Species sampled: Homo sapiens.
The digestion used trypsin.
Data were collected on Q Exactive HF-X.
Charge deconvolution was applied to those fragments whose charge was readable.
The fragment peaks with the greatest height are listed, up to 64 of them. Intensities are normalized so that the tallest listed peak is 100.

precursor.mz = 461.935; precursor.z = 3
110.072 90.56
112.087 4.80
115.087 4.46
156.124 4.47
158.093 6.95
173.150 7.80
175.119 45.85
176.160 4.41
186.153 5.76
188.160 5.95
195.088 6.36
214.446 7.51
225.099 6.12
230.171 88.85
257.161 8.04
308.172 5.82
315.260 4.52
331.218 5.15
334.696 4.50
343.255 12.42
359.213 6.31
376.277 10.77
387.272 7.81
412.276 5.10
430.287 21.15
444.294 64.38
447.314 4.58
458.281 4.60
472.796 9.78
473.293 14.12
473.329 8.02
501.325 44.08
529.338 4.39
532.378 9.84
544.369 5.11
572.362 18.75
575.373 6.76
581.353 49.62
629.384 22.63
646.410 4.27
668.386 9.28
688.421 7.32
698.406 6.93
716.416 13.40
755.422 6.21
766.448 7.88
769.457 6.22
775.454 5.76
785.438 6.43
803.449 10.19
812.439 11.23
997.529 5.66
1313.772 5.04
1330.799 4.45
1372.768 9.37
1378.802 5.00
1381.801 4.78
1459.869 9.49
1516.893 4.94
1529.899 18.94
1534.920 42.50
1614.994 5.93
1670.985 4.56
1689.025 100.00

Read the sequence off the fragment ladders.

A precursor at m/z 461.935 with charge 3+ means a neutral mass of 1382.783 Da.

y-ion series, C-terminus onward, starting at 19.018 (water plus a proton):
y1 175.119: +156.101 = R
y3 387.272: +212.153 = a mass that would fit L/I + V
y4 444.294: +57.022 = G
y5 581.353: +137.059 = H
y6 668.386: +87.033 = S
y7 755.422: +87.036 = S
y8 812.439: +57.017 = G
Going from the last y ion to the whole peptide (MH+): 571.35 = a mass that would fit R + W, after taking off the terminal +229.16

From the N-terminus, the b series, with one proton (1.007) as its origin:
b1 343.255: +342.248 = L/I with the terminal +229.16
b2 430.287: +87.032 = S
b3 501.325: +71.038 = A
b4 572.362: +71.037 = A
b5 629.384: +57.022 = G
b6 716.416: +87.032 = S
b7 803.449: +87.033 = S
b9 997.529: +194.080 = a mass that would fit G + H
End of the b ladder to MH+ - H2O: 368.25 = a gap of unknown composition

Combined: [TMT6plex]-LSAAGSSHG[212.153]R. These steps give only the mass of each gap. Read L as L or I.

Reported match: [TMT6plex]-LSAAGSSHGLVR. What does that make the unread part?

212.153 Da is LV, whose residues add up to 212.152.
The whole peptide comes to 1382.783 Da, against 1382.783 measured.

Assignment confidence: 99%
Assigned peaks:
* 175.12 = y1
* 387.27 = y3
* 444.29 = y4
* 581.35 = y5
* 668.39 = y6
* 334.70 = y6++
* 755.42 = y7
* 812.44 = y8
* 343.26 = b1
* 430.29 = b2
* 501.33 = b3
* 572.36 = b4
* 629.38 = b5
* 716.42 = b6
* 803.45 = b7
* 997.53 = b9
* 158.09 = y1-NH3
* 257.16 = y2-NH3
* 412.28 = b2-H2O
* 698.41 = b6-H2O
* 785.44 = b7-H2O
* 315.26 = a1
* 473.33 = a3
* 544.37 = a4
* 688.42 = a6
* 775.45 = a7
* 195.09 = internal HG
* 225.10 = internal SH
* 308.17 = internal HGL
* 110.07 = immonium H
* 112.09 = immonium R-NH3
* 230.17 = tag ion